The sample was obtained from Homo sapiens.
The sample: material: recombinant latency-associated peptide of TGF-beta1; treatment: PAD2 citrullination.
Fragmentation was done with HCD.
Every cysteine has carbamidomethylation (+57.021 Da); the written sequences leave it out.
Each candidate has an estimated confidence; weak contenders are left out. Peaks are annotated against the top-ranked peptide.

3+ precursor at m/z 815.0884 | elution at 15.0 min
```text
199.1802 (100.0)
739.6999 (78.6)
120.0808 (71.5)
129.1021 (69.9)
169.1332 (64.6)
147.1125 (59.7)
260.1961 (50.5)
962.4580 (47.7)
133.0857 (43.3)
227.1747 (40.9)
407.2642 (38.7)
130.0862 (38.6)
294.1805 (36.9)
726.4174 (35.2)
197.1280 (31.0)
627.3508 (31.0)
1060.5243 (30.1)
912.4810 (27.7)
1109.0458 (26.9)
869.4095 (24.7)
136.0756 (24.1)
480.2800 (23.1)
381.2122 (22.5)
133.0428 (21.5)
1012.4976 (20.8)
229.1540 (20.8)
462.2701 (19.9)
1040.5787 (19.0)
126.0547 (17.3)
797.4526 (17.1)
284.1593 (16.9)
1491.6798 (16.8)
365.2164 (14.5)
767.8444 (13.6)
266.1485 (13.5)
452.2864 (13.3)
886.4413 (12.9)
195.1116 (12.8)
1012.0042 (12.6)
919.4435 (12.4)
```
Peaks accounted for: 120.08 = F immonium, 129.10 = y1-H2O, 130.09 = y1-NH3, 133.04 = C(cam) immonium, 136.08 = Y immonium, 147.11 = y1, 169.13 = PV-CO internal, 195.11 = PP internal, 197.13 = PV internal, 199.18 = a2, 227.17 = b2, 260.20 = y2, 266.15 = PVS-H2O internal, 284.16 = PVS internal, 294.18 = PPV internal, 381.21 = PPVS internal, 407.26 = y3, 480.28 = PPVSV internal, 627.35 = PPVSVF internal, 739.70 = y18 3+, 797.45 = y6, 869.41 = y13 2+, 912.48 = y7, 962.46 = b16 2+, 1040.58 = y8, 1060.52 = y17 2+, 1109.05 = y18 2+, 1491.68 = y11
Putative peptide: ILPPVSVFVCCMKDNYLFLK
Probability: 0.99
Next best: none found
Mods: only the fixed ones; Chemical formula: C114H179N25O28S3; Calculated mass: 2442.2514 Da; Mass error: -3.3 ppm; Cleavages seen: 11 of 19; Protein match: Protein-arginine deiminase type-2 (PADI2, Q9Y2J8); Position in protein: 303-322; Taxon: Homo sapiens; Residues whose order the peaks leave open: P4-V7, F8-V9, C10-M12, N15-Y16